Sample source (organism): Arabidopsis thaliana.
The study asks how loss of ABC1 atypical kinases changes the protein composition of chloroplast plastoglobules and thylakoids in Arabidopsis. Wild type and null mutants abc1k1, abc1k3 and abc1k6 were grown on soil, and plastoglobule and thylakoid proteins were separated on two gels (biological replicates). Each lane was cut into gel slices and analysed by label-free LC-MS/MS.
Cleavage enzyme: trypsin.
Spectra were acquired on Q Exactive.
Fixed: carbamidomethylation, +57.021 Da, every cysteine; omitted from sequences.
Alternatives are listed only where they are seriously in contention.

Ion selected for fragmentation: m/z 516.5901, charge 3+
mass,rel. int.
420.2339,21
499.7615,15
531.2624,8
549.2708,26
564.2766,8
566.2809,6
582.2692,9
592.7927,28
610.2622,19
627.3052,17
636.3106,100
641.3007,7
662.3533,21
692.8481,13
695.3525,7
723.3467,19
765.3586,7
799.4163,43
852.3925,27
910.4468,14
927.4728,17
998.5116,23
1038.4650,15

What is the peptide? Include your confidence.
YLSGEAQHIEWSK
Estimated confidence: almost certain, 99%

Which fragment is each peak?
y3 at 420.2339, y8^2 at 499.7615, y4-H2O at 531.2624, y4 at 549.2708, y9^2 at 564.2766, y10^2 at 592.7927, y11-H2O^2 at 627.3052, y11^2 at 636.3106, y5 at 662.3533, y12^2 at 692.8481, y6 at 799.4163, y7-NH3 at 910.4468, y7 at 927.4728, y8 at 998.5116